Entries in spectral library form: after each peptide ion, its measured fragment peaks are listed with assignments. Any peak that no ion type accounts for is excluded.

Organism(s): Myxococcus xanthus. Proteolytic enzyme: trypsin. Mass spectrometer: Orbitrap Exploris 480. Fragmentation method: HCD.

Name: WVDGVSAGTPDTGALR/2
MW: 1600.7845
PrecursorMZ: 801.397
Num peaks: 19
258.160 47 a2
272.126 11 internal-VDG
286.154 19 b2
343.200 3 internal-TGAL
371.193 4 internal-VDGV
401.181 7 b3
458.202 23 b4
517.310 18 y5
729.388 38 y7
792.396 7 p-H2O(2+)
830.440 9 y8
887.457 51 y9
958.491 27 y10
1027.517 7 y11-H2O
1045.526 100 y11
1144.604 8 y12
1201.620 19 y13
1298.636 3 y14-H2O
1316.645 53 y14
Assignment confidence: secure

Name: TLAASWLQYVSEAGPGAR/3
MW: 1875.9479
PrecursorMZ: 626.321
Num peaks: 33
274.120 6 internal-SW
286.176 7 b3
292.130 2 internal-QY
300.168 2 internal-WL
303.177 2 y3
383.205 5 y4-NH3
400.230 15 y4
416.196 2 internal-AASW
426.236 3 b5-H2O
440.223 6 y5-NH3
457.253 46 y5
511.262 3 y6-NH3
515.263 3 internal-SWLQ
528.288 39 y6
558.775 5 y11-H2O(2+)
602.326 2 a6
612.312 7 b6-H2O
630.329 7 b6
639.322 2 y7-H2O
657.329 22 y7
715.414 2 a7
725.401 7 b7-H2O
743.409 5 b7
744.364 100 y8
843.433 29 y9
853.460 6 b8-H2O
871.462 12 b8
1006.498 25 y10
1016.519 5 b9-H2O
1034.533 8 b9
1117.539 2 y11-NH3
1134.558 11 y11
1247.626 3 y12
Assignment confidence: secure